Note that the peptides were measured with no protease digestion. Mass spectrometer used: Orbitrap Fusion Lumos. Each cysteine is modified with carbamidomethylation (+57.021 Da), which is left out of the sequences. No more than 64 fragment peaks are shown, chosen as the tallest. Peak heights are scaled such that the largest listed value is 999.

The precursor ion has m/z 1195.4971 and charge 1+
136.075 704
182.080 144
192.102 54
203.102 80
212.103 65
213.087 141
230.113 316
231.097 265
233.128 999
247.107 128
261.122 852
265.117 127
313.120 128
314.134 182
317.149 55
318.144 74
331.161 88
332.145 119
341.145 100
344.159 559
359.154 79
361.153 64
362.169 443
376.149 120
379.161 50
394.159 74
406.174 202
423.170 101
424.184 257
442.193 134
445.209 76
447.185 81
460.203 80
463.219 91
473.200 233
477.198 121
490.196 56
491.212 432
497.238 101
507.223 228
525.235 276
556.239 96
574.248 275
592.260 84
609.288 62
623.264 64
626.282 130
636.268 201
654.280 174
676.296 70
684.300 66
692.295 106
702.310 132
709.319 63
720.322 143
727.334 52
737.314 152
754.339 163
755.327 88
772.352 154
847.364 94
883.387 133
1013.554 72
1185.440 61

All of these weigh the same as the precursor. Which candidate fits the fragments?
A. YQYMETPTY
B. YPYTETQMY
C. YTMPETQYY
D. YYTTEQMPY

B; YPYTETQMY. Tally of matched b and y ions: 1 for A, 8 for B, 4 for C and 1 for D.

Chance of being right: 0.99
Interpreted peaks: imm Y = 136.08; y1 = 182.08; a2 = 233.13; b2 = 261.12; y2 = 313.12; internal TET-H2O = 314.13; internal TET = 332.15; internal ETQ-H2O = 341.15; internal PYT-H2O = 344.16; internal ETQ = 359.15; internal TQM = 361.15; internal PYT = 362.17; internal YTE-H2O = 376.15; internal YTE = 394.16; y3-H2O = 423.17; b3 = 424.18; internal TETQ = 460.20; internal ETQM = 490.20; internal PYTE = 491.21; a4 = 497.24; b4-H2O = 507.22; b4 = 525.24; internal PYTET = 592.26; a5 = 626.28; b5-H2O = 636.27; b5 = 654.28; internal PYTETQ = 720.32; b6-H2O = 737.31; b6 = 755.33; b7 = 883.39